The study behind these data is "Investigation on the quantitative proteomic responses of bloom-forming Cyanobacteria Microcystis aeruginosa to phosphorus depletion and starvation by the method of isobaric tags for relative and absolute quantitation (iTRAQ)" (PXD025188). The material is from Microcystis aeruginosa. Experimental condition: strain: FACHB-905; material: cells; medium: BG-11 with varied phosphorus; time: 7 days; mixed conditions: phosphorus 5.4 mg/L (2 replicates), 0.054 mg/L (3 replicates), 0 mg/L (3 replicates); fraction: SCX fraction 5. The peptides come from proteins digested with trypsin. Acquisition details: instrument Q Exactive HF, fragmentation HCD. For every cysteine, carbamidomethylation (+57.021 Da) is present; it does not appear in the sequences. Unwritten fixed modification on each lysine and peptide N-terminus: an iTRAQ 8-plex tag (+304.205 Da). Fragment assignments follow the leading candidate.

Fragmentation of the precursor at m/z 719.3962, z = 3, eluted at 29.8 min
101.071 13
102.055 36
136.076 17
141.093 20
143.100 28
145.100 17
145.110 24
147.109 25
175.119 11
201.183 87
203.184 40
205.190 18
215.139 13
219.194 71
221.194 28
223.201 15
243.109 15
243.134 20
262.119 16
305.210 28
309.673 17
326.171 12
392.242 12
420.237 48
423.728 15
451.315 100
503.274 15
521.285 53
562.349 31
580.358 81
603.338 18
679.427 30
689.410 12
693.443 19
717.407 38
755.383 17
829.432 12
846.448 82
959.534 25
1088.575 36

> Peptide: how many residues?
Its length is 13 residues.

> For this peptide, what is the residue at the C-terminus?
Lysine (K).

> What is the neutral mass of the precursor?
That works out to 2155.167 Da: (m/z − 1.00728) × 3.

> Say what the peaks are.
m/z 451.315: y1
m/z 846.448: b5
m/z 580.358: y2
m/z 521.285: b2
m/z 420.237: b1
m/z 717.407: b4
m/z 1088.575: b7
m/z 102.055: immonium E
m/z 562.349: y2-H2O
m/z 679.427: y3
m/z 305.210: whole tag
m/z 959.534: b6
m/z 243.134: int(EL)
m/z 262.119: int(FN)
m/z 503.274: b2-H2O
m/z 243.109: int(NQ)
m/z 101.071: immonium Q
m/z 215.139: int(EL-CO)
m/z 326.171: int(PVE)
m/z 689.410: a4
m/z 392.242: a1

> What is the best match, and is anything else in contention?
DTPVELEFNQVEK, probability 99%

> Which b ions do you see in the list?
b1, b2, b4, b5, b6 and b7.